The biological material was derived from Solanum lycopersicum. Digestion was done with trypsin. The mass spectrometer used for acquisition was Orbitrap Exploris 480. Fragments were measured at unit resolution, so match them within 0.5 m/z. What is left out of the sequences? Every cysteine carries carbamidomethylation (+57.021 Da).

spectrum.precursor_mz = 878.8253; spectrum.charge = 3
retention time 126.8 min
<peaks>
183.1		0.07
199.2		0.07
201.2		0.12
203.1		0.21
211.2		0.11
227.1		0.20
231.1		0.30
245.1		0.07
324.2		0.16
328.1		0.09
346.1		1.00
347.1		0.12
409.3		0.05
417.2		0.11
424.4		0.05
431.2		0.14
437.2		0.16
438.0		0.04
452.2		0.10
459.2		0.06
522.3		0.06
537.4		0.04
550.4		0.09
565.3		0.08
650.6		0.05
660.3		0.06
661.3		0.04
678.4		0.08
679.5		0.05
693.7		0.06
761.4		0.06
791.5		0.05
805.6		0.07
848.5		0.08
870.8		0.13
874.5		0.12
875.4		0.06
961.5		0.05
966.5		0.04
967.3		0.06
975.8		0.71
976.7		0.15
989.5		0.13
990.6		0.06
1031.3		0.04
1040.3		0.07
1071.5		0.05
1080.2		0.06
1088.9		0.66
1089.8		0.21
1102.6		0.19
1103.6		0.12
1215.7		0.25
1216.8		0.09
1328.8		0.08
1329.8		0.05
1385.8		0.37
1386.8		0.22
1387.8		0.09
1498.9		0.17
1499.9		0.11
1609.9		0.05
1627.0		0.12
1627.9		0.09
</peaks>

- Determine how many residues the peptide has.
  Residue count: 23.

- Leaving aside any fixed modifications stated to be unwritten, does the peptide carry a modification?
  None.

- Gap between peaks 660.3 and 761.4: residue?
  A residue mass of 101.0, that of threonine (T), matches the observed gap of 101.1.

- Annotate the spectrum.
  y3 417.2
y5 660.3
y6 761.4
y7 874.5
y8 989.5
y9 1102.6
y10 1215.7
y11 1328.8
y12 1385.8
y13 1498.9
y14 1627.0
y15++ 870.8
y17++ 975.8
y18++ 1040.3
y19++ 1088.9
b2 231.1
b3 346.1
b4 459.2
y14-NH3 1609.9
y18-H2O++ 1031.3
b3-H2O 328.1
a2 203.1
a4 431.2
y7 13C 875.4
y9 13C 1103.6
y10 13C 1216.8
y11 13C 1329.8
y12 13C 1386.8
y13 13C 1499.9
y14 13C 1627.9

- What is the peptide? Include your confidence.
  TEDIPEPLIQLGLLLDLTKDIER
Certainty: near certain
Next best: nothing close

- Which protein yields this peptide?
  Bet v I/Major latex protein domain-containing protein (LOC101264312, A0A3Q7FZ65), residues 120 to 142.